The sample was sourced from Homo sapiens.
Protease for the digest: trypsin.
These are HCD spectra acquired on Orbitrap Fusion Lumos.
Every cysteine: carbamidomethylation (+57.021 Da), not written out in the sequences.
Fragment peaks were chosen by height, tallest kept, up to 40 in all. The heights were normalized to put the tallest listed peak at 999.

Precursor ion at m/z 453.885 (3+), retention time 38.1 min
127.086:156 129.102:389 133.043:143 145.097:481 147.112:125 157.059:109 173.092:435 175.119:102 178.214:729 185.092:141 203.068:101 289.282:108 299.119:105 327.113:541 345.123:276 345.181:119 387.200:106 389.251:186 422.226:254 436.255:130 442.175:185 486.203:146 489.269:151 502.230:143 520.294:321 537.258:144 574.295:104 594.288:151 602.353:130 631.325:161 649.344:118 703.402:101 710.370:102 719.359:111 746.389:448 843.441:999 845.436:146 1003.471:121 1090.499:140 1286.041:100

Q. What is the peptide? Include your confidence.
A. ATPSCPPEMK[GG]K, probability 99%

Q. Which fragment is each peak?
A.
y1-H2O 129.102
imm C(cam) 133.043
a2 145.097
y1 147.112
b2 173.092
internal PS 185.092
internal PSC-H2O 327.113
internal PSC 345.123
y2 389.251
y6++ 422.226
internal PSCP 442.175
y7++ 502.230
y3 520.294
y9++ 594.288
y4-H2O 631.325
y4 649.344
y5 746.389
y6 843.441
y7 1003.471
y8 1090.499

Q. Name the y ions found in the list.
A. y1, y2, y3, y4, y5, y6, y7, y8 and y9.

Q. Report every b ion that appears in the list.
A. b2.

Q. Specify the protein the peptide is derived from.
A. Transmembrane protein 214 (TMEM214, Q6NUQ4), residues 373 to 383.

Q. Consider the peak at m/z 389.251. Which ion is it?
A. At m/z 389.251 the ion is y2, which denotes the last 2 residues (KK), charge 1+.